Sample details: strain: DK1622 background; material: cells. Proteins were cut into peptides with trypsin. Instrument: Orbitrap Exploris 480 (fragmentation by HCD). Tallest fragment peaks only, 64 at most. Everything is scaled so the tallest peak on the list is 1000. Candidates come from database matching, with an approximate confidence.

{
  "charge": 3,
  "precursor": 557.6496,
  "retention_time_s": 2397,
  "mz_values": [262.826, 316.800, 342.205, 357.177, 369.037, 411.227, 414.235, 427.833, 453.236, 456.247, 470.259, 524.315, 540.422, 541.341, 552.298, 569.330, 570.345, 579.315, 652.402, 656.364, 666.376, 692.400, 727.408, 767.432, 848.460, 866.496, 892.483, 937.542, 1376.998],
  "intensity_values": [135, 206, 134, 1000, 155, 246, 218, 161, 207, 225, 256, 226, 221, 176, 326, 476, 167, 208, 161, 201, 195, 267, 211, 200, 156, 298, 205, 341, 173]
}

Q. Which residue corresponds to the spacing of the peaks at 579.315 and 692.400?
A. A difference of 113.085 is observed; it matches leucine or isoleucine (L/I), residue mass 113.084.

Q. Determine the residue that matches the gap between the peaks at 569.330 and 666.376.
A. The distance between the peaks is 97.046, which fits the residue mass of proline (P), 97.053.

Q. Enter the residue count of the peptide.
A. Residue count: 15.

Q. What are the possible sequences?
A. LNELVPLAELKDVAF
Confidence: firm

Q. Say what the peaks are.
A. y5 (579.315); y6 (692.400); y7++ (411.227); y8 (892.483); b3 (357.177); b4 (470.259); b5 (569.330); b6 (666.376); b4-NH3 (453.236); b5-NH3 (552.298); internal ELV (342.205); internal KDVA (414.235); internal NELV (456.247); internal PLAELK (652.402)

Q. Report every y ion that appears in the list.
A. y5, y6, y7 and y8.

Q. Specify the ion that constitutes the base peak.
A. m/z 357.177 corresponds to b3, i.e. the first 3 residues (LNE), charge 1+.

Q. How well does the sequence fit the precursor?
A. Theoretical m/z 557.6503; mass error -1.3 ppm.